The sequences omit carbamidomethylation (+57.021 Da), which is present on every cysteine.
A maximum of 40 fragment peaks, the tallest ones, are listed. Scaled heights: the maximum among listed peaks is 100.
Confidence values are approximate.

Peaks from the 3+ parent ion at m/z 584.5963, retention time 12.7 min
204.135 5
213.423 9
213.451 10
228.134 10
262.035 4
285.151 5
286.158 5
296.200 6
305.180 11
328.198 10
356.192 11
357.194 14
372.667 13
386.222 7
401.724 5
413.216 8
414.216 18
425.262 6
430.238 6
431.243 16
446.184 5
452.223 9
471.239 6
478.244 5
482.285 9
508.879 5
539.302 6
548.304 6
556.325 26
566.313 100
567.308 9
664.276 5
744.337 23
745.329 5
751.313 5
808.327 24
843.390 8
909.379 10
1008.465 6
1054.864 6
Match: SK(+42.01)GHYEVTGSDDETGK
Probability correct: 0.90
Also possible: (+42.01)-SKGHYEVTGSDDETGK [0.10]
The fragments leave the site open.
Modifications: acetylation on K2
Elemental formula: C72H110N20O31
Precursor error: +1.4 ppm
Protein match: Neuroblast differentiation-associated protein AHNAK (AHNAK, Q09666)
Position in protein: 5832-5847
Measured neutral mass: 1750.767 Da
Order not fixed by the main ion series: S1-H4, Y5-E6, D11-E13, G15-K16
What each peak is (top candidate): 808.327 y8, 744.337 b6, 372.667 b6^2, 305.180 y3, 909.379 y9, 452.223 b4, 843.390 b7, 1008.465 y10, 204.135 y2, 664.276 y6, 751.313 y7, 446.184 y9-18^2

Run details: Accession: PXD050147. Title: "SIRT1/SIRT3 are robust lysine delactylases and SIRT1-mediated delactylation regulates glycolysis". Derived from Homo sapiens. Sample details: strain: HepG2; material: cells; health: hepatoblastoma; genotype: wild type; extract: lysine acetylation peptide enrichment (pan anti-Kac). The digestion used trypsin. Mass spectrometer Q Exactive HF, fragmentation HCD.